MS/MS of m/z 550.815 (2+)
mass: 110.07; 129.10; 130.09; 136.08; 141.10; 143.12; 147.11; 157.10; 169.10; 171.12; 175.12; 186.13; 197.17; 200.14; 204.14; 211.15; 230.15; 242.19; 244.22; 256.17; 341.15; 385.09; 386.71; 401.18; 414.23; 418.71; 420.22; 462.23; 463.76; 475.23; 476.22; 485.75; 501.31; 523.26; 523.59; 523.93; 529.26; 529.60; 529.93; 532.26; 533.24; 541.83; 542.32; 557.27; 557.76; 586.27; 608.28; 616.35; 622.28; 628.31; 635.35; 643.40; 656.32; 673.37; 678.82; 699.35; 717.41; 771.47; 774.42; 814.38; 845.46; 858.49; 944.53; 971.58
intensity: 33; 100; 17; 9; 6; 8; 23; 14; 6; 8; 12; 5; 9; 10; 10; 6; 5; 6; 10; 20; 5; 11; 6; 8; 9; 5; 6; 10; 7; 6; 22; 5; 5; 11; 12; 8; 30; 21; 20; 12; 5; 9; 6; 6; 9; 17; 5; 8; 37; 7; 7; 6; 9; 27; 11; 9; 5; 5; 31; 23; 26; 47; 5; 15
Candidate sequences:
1. GVVATGGGVVER - 0.99
Modifications: none
Backbone bonds with an ion: 6 of 11
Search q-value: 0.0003
Protein: Shikimate kinase (aroK, A0AB35G1I5)
Organism: Leuconostoc gelidum
Stretches of unproven order: G1-V2, G7-E11
Peak identities:
129.10,a(2)
774.42,y(8)
673.37,y(7)
845.46,y(9)
256.17,b(3)
157.10,b(2)
175.12,y(1)
414.23,y(9)-H2O 2+
616.35,y(6)
463.76,y(10)-H2O 2+
944.53,y(10)

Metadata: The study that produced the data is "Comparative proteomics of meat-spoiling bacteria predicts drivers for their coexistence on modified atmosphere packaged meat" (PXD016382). Sample details: material: bacterial cells; medium: meat simulation medium; time: exponential growth phase. The protease used was trypsin. Spectra from Q Exactive HF-X, fragmentation method HCD.